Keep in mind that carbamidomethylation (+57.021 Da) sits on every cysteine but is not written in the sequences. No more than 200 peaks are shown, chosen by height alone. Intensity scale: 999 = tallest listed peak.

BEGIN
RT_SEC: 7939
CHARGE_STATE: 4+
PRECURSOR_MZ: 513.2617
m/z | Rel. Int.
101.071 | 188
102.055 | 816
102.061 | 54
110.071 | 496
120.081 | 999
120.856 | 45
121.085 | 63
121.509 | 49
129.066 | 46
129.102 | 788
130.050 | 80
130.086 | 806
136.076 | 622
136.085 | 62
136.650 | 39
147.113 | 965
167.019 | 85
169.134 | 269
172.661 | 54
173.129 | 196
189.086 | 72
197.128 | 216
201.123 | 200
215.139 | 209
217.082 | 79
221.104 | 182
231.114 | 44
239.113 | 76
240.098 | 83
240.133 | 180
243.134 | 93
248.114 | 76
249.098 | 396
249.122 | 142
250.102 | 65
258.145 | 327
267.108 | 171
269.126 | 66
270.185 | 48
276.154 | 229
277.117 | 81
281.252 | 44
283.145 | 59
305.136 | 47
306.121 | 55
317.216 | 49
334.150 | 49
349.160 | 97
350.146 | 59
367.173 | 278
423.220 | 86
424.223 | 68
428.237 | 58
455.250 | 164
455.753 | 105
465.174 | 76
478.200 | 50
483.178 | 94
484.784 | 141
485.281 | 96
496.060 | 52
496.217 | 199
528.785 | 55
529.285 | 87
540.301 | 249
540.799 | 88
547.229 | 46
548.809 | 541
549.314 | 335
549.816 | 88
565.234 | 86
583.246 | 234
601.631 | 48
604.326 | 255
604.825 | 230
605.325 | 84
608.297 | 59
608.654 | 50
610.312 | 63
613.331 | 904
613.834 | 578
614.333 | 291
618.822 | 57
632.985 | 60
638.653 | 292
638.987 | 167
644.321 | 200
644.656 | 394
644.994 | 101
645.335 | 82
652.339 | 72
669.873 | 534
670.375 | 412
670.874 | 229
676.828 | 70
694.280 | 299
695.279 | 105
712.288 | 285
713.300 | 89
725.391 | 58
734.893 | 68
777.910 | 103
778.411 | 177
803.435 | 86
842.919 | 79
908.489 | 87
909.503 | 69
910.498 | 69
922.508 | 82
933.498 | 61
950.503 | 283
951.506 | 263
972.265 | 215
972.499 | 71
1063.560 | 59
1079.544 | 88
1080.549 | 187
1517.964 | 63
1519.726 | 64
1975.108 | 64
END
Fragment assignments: 147.113 y1, 276.154 y2, 423.220 y3, 428.237 y6^2, 484.784 y7^2, 548.809 y8^2, 613.331 y9^2, 669.873 y10^2, 777.910 y12^2, 367.173 b3, 496.217 b4, 583.246 b5, 712.288 b6, 129.102 y1-18, 130.086 y1-17, 258.145 y2-18, 540.301 y8-17^2, 604.326 y9-18^2, 725.391 y11-18^2, 349.160 b3-18, 350.146 b3-17, 478.200 b4-18, 240.098 b4-17^2, 565.234 b5-18, 694.280 b6-18, 189.086 internal ES-28, 215.139 internal EL-28, 217.082 internal ES, 239.113 internal HE-28, 243.134 internal EL, 249.098 internal HE-18, 249.122 internal FE-28, 267.108 internal HE, 277.117 internal FE, 424.223 internal IYF, 101.071 immonium Q, 102.055 immonium E, 110.071 immonium H, 120.081 immonium F, 136.076 immonium Y, 121.085 immonium F 13C, 250.102 internal HE-18 13C, 485.281 y7^2 13C, 540.799 y8-17^2 13C, 549.314 y8^2 13C, 549.816 y8^2 13C2, 604.825 y9-18^2 13C, 605.325 y9-18^2 13C2, 613.834 y9^2 13C, 614.333 y9^2 13C2, 670.375 y10^2 13C, 670.874 y10^2 13C2, 695.279 b6-18 13C, 778.411 y12^2 13C
Best match: TQHESELEQLRIYFEK
Assignment confidence: high, 98%
Modifications: none
Calculated monoisotopic mass: 2049.0167 Da
Precursor mass error: +0.5 ppm
Matched intensity: 69%
Bond coverage: 11 of 15
Order not fixed by the main ion series: T1-H3, R11-Y13

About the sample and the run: The sample analysed here came from Homo sapiens. The sample: method: Q Exactive, LC-MS/MS. enzyme=trypsin. Tandem mass spectra were obtained by HCD.